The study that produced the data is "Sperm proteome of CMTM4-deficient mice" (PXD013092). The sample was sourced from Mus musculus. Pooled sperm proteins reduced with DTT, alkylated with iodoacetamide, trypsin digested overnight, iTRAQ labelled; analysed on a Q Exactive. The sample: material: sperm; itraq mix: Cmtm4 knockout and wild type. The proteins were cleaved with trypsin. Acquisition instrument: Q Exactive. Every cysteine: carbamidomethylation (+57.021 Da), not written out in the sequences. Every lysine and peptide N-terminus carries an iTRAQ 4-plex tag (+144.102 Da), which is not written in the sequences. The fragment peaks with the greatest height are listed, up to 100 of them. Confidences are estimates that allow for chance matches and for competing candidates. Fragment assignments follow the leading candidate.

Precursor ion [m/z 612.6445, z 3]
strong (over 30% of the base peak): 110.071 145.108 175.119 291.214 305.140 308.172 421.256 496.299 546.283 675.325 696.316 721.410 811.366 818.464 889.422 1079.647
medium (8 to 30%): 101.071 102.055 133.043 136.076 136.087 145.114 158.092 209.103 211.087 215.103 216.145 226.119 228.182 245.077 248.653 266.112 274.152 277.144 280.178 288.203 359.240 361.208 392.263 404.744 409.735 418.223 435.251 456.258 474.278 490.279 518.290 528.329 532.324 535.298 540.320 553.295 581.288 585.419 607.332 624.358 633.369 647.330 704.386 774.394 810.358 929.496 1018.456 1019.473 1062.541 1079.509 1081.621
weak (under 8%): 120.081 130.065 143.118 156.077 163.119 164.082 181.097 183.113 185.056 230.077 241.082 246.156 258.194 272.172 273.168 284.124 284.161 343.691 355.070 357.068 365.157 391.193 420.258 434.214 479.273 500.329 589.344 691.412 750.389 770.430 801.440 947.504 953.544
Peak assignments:
101.07: imm(Q)
102.06: imm(E)
110.07: imm(H)
133.04: imm(C(cam))
145.11: whole tag
158.09: y1-NH3
175.12: y1
209.10: internal HA
215.10: internal VD
226.12: internal PQ
245.08: internal DE
248.65: y4++
277.14: a1
288.20: y2
305.14: b1
359.24: y3
361.21: y6++
409.74: y7++
418.22: b2
434.21: internal PQHA
479.27: y4-NH3
496.30: y4
518.29: a3
546.28: b3
607.33: y5-NH3
624.36: y5
647.33: a4
675.33: b4
704.39: y6-NH3
721.41: y6
774.39: b5
801.44: y7-NH3
818.46: y7
889.42: b6
929.50: y8-H2O
947.50: y8
1018.46: b7
1062.54: y9
Proposed sequence: CLQEVDEPPQHALR
Conf.: secure, 99%
Chemical formula: C75[13C]3H126N23[15N]O25S; Calculated monoisotopic mass: 1834.9118 Da; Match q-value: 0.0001; Taxon: Mus musculus; Measured neutral mass: 1834.912 Da; Peptide ends: one end was not made by the enzyme; Residues the ladder does not order: none